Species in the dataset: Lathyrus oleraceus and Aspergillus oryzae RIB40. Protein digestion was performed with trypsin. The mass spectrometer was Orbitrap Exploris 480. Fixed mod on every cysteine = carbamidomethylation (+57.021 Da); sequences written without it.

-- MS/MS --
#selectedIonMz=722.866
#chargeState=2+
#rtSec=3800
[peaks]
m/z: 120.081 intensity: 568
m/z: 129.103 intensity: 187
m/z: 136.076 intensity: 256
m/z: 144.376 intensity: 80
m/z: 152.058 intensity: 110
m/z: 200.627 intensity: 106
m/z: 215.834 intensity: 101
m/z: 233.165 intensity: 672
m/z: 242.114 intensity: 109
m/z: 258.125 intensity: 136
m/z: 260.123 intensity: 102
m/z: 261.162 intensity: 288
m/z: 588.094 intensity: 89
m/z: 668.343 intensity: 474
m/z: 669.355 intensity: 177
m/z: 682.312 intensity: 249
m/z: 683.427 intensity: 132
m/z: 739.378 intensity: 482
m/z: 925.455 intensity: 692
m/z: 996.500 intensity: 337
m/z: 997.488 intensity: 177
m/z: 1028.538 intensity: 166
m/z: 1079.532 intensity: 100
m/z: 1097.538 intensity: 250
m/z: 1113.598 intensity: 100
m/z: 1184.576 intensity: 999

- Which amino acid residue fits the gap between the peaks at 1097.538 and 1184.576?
  The gap is 87.038, which matches serine (S), residue mass 87.032.

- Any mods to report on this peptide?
  None to report.

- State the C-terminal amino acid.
  R, that is, arginine.

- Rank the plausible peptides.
  FISTAWASASTFR [very strong, 99%]

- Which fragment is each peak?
  1184.58 [y11], 925.46 [y8], 233.17 [a2], 120.08 [imm(F)], 739.38 [y7], 668.34 [y6], 996.50 [y9], 261.16 [b2], 1097.54 [y10], 258.13 [int(AW)], 1079.53 [y10-H2O]